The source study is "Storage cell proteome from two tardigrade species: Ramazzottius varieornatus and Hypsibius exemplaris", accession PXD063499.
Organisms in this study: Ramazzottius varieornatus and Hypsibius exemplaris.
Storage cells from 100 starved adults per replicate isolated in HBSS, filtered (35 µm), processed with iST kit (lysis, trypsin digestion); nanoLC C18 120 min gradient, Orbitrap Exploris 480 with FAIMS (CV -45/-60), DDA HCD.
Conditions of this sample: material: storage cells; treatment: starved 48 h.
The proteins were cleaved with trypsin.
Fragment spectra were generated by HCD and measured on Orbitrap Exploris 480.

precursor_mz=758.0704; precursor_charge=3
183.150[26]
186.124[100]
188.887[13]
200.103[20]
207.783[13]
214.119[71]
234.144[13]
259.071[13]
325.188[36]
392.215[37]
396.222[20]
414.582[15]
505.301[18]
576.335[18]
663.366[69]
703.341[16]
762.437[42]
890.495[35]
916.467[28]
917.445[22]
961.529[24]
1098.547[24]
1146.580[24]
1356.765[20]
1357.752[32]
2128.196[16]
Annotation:
ion	m/z
y2 +SK	234.144
y4 +GT	392.215
y5 +L	505.301
y6 +A	576.335
y7 +S	663.366
y8 +V	762.437
y9 +Q	890.495
y10 +A	961.529
y14	1356.765
b2 +NV	214.119
b8	916.467
a2	186.124
internal QA	200.103
internal PLN	325.188
internal APLN	396.222
Putative peptide: NVFDLQQAPLNAAQVSALGTSK
Assignment confidence: 0.90
Other contenders: nothing close
Theoretical neutral mass: 2271.1859 Da | Mass error: +1.5 ppm | Bond coverage: 10 of 21 | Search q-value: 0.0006 | Taxon: Hypsibius exemplaris | Precursor neutral mass: 2271.189 Da